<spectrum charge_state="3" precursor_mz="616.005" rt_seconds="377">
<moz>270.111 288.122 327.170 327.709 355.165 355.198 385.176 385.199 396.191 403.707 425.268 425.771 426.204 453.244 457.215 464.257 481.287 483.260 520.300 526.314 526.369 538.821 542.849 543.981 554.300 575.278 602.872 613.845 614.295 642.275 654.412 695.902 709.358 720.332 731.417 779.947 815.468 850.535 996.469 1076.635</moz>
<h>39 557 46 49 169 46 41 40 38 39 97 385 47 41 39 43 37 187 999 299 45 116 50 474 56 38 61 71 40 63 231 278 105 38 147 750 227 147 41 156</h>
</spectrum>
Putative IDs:
- SEAPAGEKPEPVKTHLR - 0.99
Modifications: none
Matched intensity: 87%
Bond coverage: 10 of 16
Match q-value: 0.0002
Organism: Hordeum vulgare
Neutral mass: 1844.993 Da
Peak annotations: 270.11 is b3-H2O, 288.12 is b3, 327.71 is y5^2, 355.17 is internal PAGE, 385.18 is b4, 425.27 is y3, 425.77 is y7^2, 481.29 is y8-H2O^2, 483.26 is internal PAGEK, 520.30 is y14^3, 526.31 is y4, 538.82 is y9^2, 543.98 is y15^3, 602.87 is y10^2, 642.28 is b7, 654.41 is y5, 695.90 is y12^2, 731.42 is y13^2, 779.95 is y14^2, 815.47 is y15^2, 850.54 is y7, 996.47 is b10, 1076.64 is y9

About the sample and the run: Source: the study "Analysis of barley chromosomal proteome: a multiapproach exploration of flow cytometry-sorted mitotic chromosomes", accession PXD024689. The origin of the sample is Hordeum vulgare. The sample: strain: Morex. Protease used: trypsin. Recorded on maXis.